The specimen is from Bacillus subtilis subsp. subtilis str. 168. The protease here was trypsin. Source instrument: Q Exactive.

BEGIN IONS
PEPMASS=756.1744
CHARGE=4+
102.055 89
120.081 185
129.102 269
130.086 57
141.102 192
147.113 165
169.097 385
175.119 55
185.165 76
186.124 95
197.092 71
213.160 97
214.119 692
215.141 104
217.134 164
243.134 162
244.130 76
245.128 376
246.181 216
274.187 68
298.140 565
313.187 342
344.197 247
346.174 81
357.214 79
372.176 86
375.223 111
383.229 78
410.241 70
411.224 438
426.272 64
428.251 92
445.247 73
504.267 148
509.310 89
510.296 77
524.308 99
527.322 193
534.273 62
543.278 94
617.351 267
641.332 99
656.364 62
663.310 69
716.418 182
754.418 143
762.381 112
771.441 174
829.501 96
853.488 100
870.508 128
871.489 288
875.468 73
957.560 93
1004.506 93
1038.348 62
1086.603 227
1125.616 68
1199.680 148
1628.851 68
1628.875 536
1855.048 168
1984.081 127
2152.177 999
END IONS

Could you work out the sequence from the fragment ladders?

For the precursor at m/z 756.1744 in charge state 4+, the neutral mass is 3020.668 Da.

y ladder, starting at 19.018 for water plus a proton, read from the C-terminus:
y1 147.113: +128.095 = K
y2 246.181: +99.068 = V
y3 375.223: +129.042 = E
y4 504.267: +129.044 = E
y5 617.351: +113.084 = L/I
y6 716.418: +99.067 = V
y7 829.501: +113.083 = L/I
y8 957.560: +128.059 = Q
y9 1086.603: +129.043 = E
y10 1199.680: +113.077 = L/I
y? 1628.875: +429.195 = a gap, not read here
y? 1855.048: +226.173 = possibly L/I + L/I
y? 1984.081: +129.033 = E
y? 2152.177: +168.096 = tentatively A + P, order unknown
Difference between MH+ and the last y ion: 869.50 = a gap, not read here

b series read N-terminus first; origin at a proton (1.007):
b2 214.119: +213.112 = tentatively G + R, or N + V, order unknown
b3 313.187: +99.068 = V
b4 426.272: +113.085 = L/I
b5 527.322: +101.050 = T
b7 771.441: +244.119 = tentatively F + P, or L/I + M, order unknown
b8 870.508: +99.067 = V

What the steps support is [gap 213.112]VLT[gap 244.119]V[gap 168.096]E[gap 226.173][gap 429.195]LEQLVLEEVK; they leave the rest open. L is written for L/I.

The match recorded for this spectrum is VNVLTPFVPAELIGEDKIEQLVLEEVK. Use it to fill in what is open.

- VN: calculated 213.111, observed 213.112
- PF: calculated 244.121, observed 244.119
- PA: calculated 168.090, observed 168.096
- LI: calculated 226.168, observed 226.173
- GEDK: calculated 429.186, observed 429.195
Calculated mass 3020.669 Da; observed 3020.668 Da.

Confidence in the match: near certain, 99%
Fragment assignments: 102.055 Imm-E | 120.081 Imm-F | 129.102 y1-H2O | 130.086 y1-NH3 | 141.102 int PA-CO | 147.113 y1 | 169.097 int PA | 185.165 int VL-CO | 186.124 a2 | 197.092 b2-NH3 | 213.160 int VL | 214.119 b2 | 215.141 int LT | 217.134 int PF-CO | 243.134 int EL | 244.130 int DK | 245.128 int PF | 246.181 y2 | 298.140 int PAE | 313.187 b3 | 344.197 int PFV | 346.174 int TPF | 357.214 y3-H2O | 372.176 int LEE | 375.223 y3 | 411.224 int PAEL | 426.272 b4 | 428.251 int NVLT | 445.247 int TPFV | 504.267 y4 | 509.310 b5-H2O | 510.296 b5-NH3 | 524.308 int PAELI | 527.322 b5 | 617.351 y5 | 641.332 int PFVPAE | 716.418 y6 | 754.418 b7-NH3 | 771.441 b7 | 829.501 y7 | 853.488 b8-NH3 | 870.508 b8 | 871.489 y15 2+ | 957.560 y8 | 1086.603 y9 | 1199.680 y10 | 1628.875 y14 | 1855.048 y16 | 1984.081 y17 | 2152.177 y19